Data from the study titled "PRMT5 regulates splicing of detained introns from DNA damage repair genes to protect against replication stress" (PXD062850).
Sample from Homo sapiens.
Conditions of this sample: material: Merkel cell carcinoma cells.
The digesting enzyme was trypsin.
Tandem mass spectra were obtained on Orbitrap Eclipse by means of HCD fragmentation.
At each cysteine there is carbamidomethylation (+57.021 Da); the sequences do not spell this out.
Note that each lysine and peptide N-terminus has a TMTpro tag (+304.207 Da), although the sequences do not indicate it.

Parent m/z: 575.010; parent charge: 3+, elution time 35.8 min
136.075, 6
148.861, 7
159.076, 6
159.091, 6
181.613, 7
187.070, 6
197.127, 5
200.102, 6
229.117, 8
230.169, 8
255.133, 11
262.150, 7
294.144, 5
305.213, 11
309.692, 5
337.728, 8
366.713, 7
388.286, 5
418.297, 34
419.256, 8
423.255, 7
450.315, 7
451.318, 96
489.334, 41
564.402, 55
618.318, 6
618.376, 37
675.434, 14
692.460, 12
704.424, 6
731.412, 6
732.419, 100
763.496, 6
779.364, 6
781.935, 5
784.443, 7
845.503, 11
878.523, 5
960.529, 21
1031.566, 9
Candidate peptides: {"LAENIDAQLK": "almost certain"}
Chemical formula: C64[13C]14H133N15[15N]4O23 | Theoretical neutral mass: 1722.0173 Da | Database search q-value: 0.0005 | Protein match: Nuclear pore glycoprotein p62 (NUP62, P37198) | Protein positions: 436-445 | Taxon: Homo sapiens | Order not shown by the fragments: none
Matched peaks: 451.318: y1 | 564.402: y2 | 692.460: y3 | 763.496: y4 | 878.523: y5 | 418.297: b1 | 489.334: b2 | 618.376: b3 | 732.419: b4 | 845.503: b5 | 960.529: b6 | 1031.566: b7 | 675.434: y3-17 | 704.424: a4 | 159.076: internal DA-28 | 187.070: internal DA | 200.102: internal AQ | 229.117: internal ID | 305.213: whole tag